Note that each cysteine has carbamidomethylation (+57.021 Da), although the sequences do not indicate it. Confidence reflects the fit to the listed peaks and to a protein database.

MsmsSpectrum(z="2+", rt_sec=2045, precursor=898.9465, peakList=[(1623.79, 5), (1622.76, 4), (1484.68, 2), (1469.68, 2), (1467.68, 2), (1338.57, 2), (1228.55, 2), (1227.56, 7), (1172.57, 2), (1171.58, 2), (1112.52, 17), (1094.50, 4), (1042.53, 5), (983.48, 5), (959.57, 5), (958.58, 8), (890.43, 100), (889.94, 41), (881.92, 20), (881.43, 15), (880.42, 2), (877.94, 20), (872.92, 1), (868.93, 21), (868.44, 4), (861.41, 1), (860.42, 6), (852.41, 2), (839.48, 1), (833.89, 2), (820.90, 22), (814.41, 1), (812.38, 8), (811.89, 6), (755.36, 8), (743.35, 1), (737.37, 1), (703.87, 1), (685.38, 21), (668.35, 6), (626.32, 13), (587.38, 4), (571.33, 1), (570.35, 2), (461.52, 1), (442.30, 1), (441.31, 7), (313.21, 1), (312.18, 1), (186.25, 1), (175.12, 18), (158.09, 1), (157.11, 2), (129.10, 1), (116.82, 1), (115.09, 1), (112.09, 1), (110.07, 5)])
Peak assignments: y(1) = 175.12, y(2) = 312.18, y(4) = 626.32, y(5) = 755.36, y(7) = 983.48, y(8) = 1112.52, y(9) = 1227.56, y(11) = 1484.68, y(12)^2 = 820.90, b(2) = 313.21, b(3) = 441.31, b(4) = 570.35, b(5) = 685.38, b(6) = 814.41, b(8) = 1042.53, b(9) = 1171.58, b(11)^2 = 743.35, b(12) = 1622.76, b(12)^2 = 811.89, y(1)-18 = 157.11, y(1)-17 = 158.09, y(8)-18 = 1094.50, y(10)-18 = 1338.57, y(12)-17^2 = 812.38, b(5)-17 = 668.35, b(11)-18 = 1467.68, precursor-18^2 = 889.94, precursor-17^2 = 890.43, immonium H = 110.07, immonium R-17 = 112.09
First choice: RRKEDEVEEWQHR
Assignment confidence: very strong
Next best: -
Modifications: none
Molecular formula: C75H117N27O25
Theoretical neutral mass: 1795.8714 Da
Matched intensity: 70%
Cleavages seen: 10 of 12
Protein: Ezrin (EZR, P15311)
Taxon: Homo sapiens

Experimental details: The analysed material came from Homo sapiens. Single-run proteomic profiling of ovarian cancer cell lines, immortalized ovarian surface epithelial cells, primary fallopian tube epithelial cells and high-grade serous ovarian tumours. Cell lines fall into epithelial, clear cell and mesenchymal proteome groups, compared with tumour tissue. Sample details: material: cell line; strain: IOSE397. Proteolysis was carried out with trypsin. Fragmentation was done with HCD.